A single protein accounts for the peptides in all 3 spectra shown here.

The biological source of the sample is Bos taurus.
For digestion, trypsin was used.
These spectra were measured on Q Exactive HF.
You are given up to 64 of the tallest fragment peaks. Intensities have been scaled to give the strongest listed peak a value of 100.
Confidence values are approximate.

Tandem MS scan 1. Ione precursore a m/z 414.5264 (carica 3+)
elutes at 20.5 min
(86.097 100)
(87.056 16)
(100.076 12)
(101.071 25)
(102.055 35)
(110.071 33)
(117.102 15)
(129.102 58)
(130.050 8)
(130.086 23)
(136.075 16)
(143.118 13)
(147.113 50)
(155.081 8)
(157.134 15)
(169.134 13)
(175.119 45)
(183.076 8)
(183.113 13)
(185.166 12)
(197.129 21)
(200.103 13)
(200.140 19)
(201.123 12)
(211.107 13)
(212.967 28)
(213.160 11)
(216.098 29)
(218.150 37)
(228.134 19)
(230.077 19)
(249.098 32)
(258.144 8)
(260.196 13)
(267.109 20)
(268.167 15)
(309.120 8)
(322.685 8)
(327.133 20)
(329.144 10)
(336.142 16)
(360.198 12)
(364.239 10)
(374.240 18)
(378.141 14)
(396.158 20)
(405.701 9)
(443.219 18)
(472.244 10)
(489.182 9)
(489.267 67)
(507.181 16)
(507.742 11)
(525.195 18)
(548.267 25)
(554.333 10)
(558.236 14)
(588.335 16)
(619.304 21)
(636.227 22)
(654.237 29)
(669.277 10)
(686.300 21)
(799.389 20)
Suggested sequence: EHEEEVDNLK
Confidence in the match: 0.99
Other candidates: n/a
Identified fragments: Imm-L/I 86.097; Imm-N 87.056; a1 102.055; Imm-H 110.071; y1-H2O 129.102; y1-NH3 130.086; y1 147.113; int NL-CO 200.140; int NL 228.134; int DN 230.077; b2-H2O 249.098; y2 260.196; b2 267.109; int VDN 329.144; y3 374.240; b3-H2O 378.141; y4-NH3 472.244; y4 489.267; b4-H2O 507.181; b4 525.195; y5 588.335; b5-H2O 636.227; b5 654.237

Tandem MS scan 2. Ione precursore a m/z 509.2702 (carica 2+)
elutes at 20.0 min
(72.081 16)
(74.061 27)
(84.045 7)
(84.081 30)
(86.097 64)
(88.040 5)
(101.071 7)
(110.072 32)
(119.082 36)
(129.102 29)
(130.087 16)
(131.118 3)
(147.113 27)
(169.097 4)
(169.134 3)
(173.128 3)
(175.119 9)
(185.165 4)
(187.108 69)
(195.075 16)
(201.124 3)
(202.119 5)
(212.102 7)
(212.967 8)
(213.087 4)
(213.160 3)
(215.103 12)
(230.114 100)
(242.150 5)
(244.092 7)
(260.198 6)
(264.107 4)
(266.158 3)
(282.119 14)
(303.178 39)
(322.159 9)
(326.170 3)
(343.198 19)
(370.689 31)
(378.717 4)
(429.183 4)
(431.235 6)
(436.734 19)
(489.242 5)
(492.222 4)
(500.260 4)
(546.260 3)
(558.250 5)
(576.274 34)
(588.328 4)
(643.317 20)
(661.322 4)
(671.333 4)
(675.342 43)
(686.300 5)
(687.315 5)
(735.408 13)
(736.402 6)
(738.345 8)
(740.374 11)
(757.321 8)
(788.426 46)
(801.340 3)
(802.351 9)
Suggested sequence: TQIVSADQR
Confidence in the match: 0.99
Other candidates: n/a
Identified fragments: Imm-V 72.081; a1 74.061; Imm-Q-NH3 84.045; Imm-L/I 86.097; Imm-D 88.040; Imm-Q 101.071; int VS-H2O 169.097; y1 175.119; int IV-CO 185.165; int VS 187.108; a2 202.119; b2-H2O 212.102; b2-NH3 213.087; int IV 213.160; b2 230.114; int QI 242.150; int DQ 244.092; y2 303.178; b3-NH3 326.170; b3 343.198; y4 489.242; precursor-H2O++ 500.260; y5 576.274; y6 675.342; y7 788.426

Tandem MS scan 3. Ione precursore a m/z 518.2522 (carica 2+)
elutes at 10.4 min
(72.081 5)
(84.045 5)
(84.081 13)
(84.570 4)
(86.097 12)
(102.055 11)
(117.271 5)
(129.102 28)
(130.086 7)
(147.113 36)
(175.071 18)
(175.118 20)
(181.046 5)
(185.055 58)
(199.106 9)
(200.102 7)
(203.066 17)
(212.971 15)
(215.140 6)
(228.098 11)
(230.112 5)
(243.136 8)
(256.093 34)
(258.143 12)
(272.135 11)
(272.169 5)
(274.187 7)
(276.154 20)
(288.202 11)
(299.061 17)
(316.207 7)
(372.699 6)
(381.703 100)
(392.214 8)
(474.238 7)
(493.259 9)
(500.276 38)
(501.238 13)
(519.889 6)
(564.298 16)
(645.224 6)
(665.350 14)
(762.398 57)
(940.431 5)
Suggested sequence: DSAPTATASSK
Confidence in the match: 0.99
Other candidates: n/a
Identified fragments: Imm-K-NH3 84.081; y1-H2O 129.102; y1-NH3 130.086; y1 147.113; a2 175.071; b2-H2O 185.055; int PT 199.106; b2 203.066; b3-H2O 256.093; y8-H2O++ 372.699; y8++ 381.703; y4 392.214; y5 493.259; y6 564.298; y7 665.350; y8 762.398

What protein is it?
Unconventional myosin-Vb (MYO5B, A0A3Q1MKF2).